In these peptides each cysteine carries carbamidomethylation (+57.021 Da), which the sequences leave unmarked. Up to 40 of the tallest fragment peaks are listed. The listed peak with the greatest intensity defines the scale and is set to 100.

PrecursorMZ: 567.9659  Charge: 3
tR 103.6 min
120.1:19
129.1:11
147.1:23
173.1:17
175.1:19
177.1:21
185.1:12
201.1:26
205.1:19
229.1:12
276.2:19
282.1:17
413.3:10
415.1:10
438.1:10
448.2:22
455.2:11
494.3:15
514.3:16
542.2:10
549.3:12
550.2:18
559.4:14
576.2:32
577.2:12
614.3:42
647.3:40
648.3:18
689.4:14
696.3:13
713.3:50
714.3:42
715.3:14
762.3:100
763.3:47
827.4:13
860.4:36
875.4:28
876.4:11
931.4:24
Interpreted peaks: 175.1 y1 +R, 448.2 y3 +CL, 576.2 y4 +Q, 647.3 y5 +A, 762.3 y6 +D, 875.4 y7 +L, 438.1 y7(2+), 201.1 b2 +VT, 413.3 b4 +VL, 542.2 b5 +E, 827.4 b8 +GDI, 282.1 b3-H2O, 696.3 b7-H2O, 173.1 a2, 514.3 a5, 577.2 y4 iso1, 648.3 y5 iso1, 763.3 y6 iso1, 876.4 y7 iso1
Leading candidate: VTVLEGDILDAQCLR
Assignment confidence: 99%
Lower-ranked matches: -
Mass error: -0.5 ppm | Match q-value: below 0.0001 | Protein's organism: Mus musculus

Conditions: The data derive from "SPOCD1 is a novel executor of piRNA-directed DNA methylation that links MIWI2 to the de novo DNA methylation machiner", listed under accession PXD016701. The origin of the sample is Mus musculus. Sample details: material: foetal testis; time: embryonic day 16.5; genotype: wild type; treatment: benzonase; extract: anti-HA immunoprecipitation. Proteolysis: trypsin. Tandem mass spectra were obtained on Orbitrap Fusion Lumos by means of HCD fragmentation. Low-resolution MS/MS; allow 0.5 m/z on fragment masses.